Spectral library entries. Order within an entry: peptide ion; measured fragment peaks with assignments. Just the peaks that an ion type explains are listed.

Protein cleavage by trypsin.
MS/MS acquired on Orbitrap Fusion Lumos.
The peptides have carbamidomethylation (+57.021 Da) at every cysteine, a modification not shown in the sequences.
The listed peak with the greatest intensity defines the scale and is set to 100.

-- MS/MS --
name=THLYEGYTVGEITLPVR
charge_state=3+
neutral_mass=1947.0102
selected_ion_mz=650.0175
|mz|RelativeIntensity|label|
|:---|:---|:---|
|175.119|24.5|y1|
|239.114|18.9|b2|
|351.167|18.1|b6^2|
|352.198|20.3|b3|
|354.214|18.0|y3-17|
|371.240|32.6|y3|
|484.324|24.3|y4|
|585.372|100.0|y5|
|644.304|13.5|b5|
|698.456|46.6|y6|
|701.326|24.3|b6|
|864.389|26.3|b7|
|866.509|14.3|y8-18|
|947.426|43.3|b8-18|
|965.438|26.0|b8|
Assignment confidence: 0.90

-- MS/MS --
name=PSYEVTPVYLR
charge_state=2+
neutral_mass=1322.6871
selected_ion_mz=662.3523
|mz|RelativeIntensity|label|
|:---|:---|:---|
|136.075|100.0|Y immonium|
|157.097|22.9|a2|
|175.119|82.0|y1|
|185.092|38.8|b2|
|477.199|24.7|b4|
|647.390|49.0|y5|
|748.432|57.2|y6|
|847.501|50.2|y7|
|976.546|38.3|y8|
|1139.616|35.3|y9|
|1226.644|57.3|y10|
Assignment confidence: 0.99

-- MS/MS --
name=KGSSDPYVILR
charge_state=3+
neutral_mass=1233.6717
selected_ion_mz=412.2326
|mz|RelativeIntensity|label|
|:---|:---|:---|
|136.075|100.0|Y immonium|
|158.092|9.9|y1-17|
|175.118|55.9|y1|
|255.145|12.5|b3-18|
|271.176|17.2|y2-17|
|288.203|27.6|y2|
|401.287|48.4|y3|
|457.203|16.5|b5-18|
|475.214|53.5|b5|
|500.355|68.4|y4|
|572.271|9.2|b6|
|663.418|14.2|y5|
|735.330|13.7|b7|
Assignment confidence: 0.99

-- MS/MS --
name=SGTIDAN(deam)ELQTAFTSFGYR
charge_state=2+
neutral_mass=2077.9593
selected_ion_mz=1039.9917
|mz|RelativeIntensity|label|
|:---|:---|:---|
|159.076|25.3|GT internal|
|175.118|59.4|y1|
|187.071|23.4|DA internal|
|228.098|30.4|b3-18|
|246.108|43.3|b3|
|456.206|31.1|b5-18|
|629.308|39.6|y5|
|730.353|53.4|y6|
|877.430|54.1|y7|
|948.460|78.5|y8|
|1049.507|74.4|y9|
|1177.559|100.0|y10|
|1290.653|77.0|y11|
|1419.699|54.0|y12|
|1534.720|62.8|y13|
|1605.757|31.4|y14|
|1720.791|35.4|y15|
Assignment confidence: 0.99

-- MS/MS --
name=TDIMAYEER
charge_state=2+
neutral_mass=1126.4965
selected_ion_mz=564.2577
|mz|RelativeIntensity|label|
|:---|:---|:---|
|136.075|42.1|Y immonium|
|158.092|5.7|y1-17|
|175.119|36.1|y1|
|189.087|20.8|a2|
|217.082|45.2|b2|
|217.135|19.1|IM-28 internal|
|245.130|6.5|IM internal|
|304.162|17.3|y2|
|330.167|19.5|b3|
|433.205|6.4|y3|
|596.268|32.5|y4|
|667.305|79.1|y5|
|798.346|100.0|y6|
|911.429|39.6|y7|
|1026.460|8.8|y8|
Assignment confidence: 0.99